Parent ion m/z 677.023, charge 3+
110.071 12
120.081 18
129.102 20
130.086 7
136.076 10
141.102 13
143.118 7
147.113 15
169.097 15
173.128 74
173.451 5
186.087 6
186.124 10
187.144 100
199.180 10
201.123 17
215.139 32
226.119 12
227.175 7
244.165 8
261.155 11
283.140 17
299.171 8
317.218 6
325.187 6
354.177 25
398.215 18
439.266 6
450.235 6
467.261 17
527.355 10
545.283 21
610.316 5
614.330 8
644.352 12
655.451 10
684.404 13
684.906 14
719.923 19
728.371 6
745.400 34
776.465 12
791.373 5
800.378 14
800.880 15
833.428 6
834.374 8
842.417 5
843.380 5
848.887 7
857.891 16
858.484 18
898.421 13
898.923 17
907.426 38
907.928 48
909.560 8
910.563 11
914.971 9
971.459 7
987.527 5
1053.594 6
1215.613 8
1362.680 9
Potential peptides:
  SLPANALFNNELTVFHNK | almost certain, 99%
PTMs: none; Elemental formula: C92H141N25O27; Matched intensity: 41%; Backbone bonds with an ion: 11 of 17; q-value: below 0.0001; Taxon: Sulfurospirillum multivorans; Order not fixed by the main ion series: S1-L2, P3-L7
Peak assignments: 147.11 y1, 261.16 y2, 398.22 y3, 545.28 y4, 644.35 y5, 745.40 y6, 858.48 y7, 987.53 y8, 1215.61 y10, 1362.68 y11, 914.97 y16²⁺, 610.32 y16³⁺, 201.12 b2, 129.10 y1-H2O, 130.09 y1-NH3, 728.37 y6-NH3, 173.13 a2, 283.14 int. PAN, 299.17 int. NAL, 354.18 int. PANA, 467.26 int. PANAL, 614.33 int. PANALF, 110.07 imm H, 120.08 imm F

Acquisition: Organisms in this study: Sulfurospirillum multivorans and Sulfurospirillum cavolei NBRC 109482. Proteomics of Sulfurospirillum multivorans and Sulfurospirillum cavolei to study fermentative hydrogen production. Cells were grown on pyruvate alone (fermentation) or pyruvate with fumarate as electron acceptor (respiration), and their proteomes were compared to identify the hydrogenase and enzymes involved in fermentation. Recorded for this sample: material: cells; extract: crude extract, short SDS gel cleanup. Protein digestion was performed with trypsin. Fragmentation by HCD; spectra measured on Orbitrap Fusion.